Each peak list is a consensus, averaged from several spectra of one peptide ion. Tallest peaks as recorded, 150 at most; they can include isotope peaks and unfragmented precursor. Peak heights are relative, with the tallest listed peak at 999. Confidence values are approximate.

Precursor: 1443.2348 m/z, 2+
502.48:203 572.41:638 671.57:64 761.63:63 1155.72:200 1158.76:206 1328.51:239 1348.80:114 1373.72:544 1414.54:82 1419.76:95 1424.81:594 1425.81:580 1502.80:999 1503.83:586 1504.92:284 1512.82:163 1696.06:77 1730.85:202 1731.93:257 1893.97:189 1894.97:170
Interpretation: [+304.2054]-GGTLVPYYLDESENWGLDVANLR (60%)
Fragment matches: 502.48 is b3-H2O+, 572.41 is y5+, 1155.72 is b8+, 1373.72 is y12+, 1502.80 is y13+, 1503.83 is y13+ isotope, 1512.82 is b11+, 1730.85 is y15+, 1731.93 is y15+ isotope, 1893.97 is y16+, 1894.97 is y16+ isotope

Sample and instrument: Sample species: Arabidopsis thaliana. Precursor fragmentation: CID. Fragment tolerance: 0.5 m/z.